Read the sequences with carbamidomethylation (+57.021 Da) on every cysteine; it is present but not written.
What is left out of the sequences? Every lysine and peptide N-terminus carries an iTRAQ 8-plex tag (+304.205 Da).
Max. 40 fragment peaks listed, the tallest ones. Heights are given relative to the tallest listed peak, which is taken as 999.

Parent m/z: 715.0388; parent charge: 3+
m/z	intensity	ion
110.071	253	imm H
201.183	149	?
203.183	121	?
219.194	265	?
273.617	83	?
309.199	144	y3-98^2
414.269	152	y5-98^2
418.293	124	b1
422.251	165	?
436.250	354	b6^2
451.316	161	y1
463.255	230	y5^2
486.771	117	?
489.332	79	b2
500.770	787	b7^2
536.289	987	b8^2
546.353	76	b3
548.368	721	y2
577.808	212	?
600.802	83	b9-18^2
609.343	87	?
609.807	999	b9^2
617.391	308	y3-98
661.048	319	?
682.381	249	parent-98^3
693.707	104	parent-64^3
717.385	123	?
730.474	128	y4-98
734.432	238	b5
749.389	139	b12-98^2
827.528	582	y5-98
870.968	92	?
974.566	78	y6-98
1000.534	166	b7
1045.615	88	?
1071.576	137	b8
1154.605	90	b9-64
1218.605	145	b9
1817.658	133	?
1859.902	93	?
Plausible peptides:
* LAGTSHEAM(ox)PLS(ph)PK	99%
Molecular formula: C76[13C]14H152N23[15N]2O30PS
Error: -2.8 ppm
Cleavages seen: 10 of 13
Measured neutral mass: 2142.095 Da

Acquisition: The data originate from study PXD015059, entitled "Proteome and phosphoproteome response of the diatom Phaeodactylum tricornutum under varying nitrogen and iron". Sample species: Phaeodactylum tricornutum. The sample: material: cells; fraction: fraction 1. For these measurements the instrument was LTQ Orbitrap Velos.